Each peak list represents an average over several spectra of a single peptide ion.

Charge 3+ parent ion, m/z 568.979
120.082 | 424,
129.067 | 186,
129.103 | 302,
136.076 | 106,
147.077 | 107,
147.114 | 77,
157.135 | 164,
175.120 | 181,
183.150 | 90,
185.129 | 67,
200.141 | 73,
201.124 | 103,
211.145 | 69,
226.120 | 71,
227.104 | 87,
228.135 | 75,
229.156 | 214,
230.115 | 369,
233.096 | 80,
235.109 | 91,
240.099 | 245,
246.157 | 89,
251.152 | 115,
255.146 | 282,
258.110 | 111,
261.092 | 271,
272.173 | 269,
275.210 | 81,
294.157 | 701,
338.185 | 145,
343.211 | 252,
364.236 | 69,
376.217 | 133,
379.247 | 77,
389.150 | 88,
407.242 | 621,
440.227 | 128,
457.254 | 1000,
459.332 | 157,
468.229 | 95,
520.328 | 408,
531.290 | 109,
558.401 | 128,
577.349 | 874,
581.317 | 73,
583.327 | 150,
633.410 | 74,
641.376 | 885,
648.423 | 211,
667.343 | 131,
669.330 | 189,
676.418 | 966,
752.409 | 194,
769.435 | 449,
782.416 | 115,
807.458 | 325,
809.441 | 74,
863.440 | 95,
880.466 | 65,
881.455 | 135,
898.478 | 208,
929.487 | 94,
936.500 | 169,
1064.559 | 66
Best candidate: (carb)-LHILGVMEQAINAPR, 0.99
Modified residues: carbamylation on the N-terminus
Formula: C74H125N23O21S
Share of listed intensity explained: 75%
Bonds covered: 12 of 14
Protein match: Polyribonucleotide nucleotidyltransferase (pnp, P05055)
Location: 531-545
Peak annotations: 175.120 (y1 +R), 272.173 (y2 +P), 343.211 (y3 +A), 457.254 (y4 +N), 641.376 (y6 +AI), 769.435 (y7 +Q), 898.478 (y8 +E), 294.157 (b2 +(carb)-LH), 407.242 (b3 +I), 520.328 (b4 +L), 577.349 (b5 +G), 676.418 (b6 +V), 807.458 (b7 +M), 936.500 (b8 +E), 1064.559 (b9 +Q), 255.146 (y2-NH3), 440.227 (y4-NH3), 752.409 (y7-NH3), 880.466 (y8-H2O), 881.455 (y8-NH3), 129.103 (a1), 379.247 (a3), 648.423 (a6), 157.135 (int(AI-CO)), 185.129 (int(AI)), 200.141 (int(IN-CO)), 228.135 (int(IN)), 230.115 (int(EQ-CO)), 233.096 (int(ME-CO)), 240.099 (int(EQ-H2O)), 251.152 (int(HI)), 258.110 (int(EQ)), 261.092 (int(ME)), 364.236 (int(HIL)), 389.150 (int(MEQ))

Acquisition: The origin of the sample is Escherichia coli. Fragmented using HCD.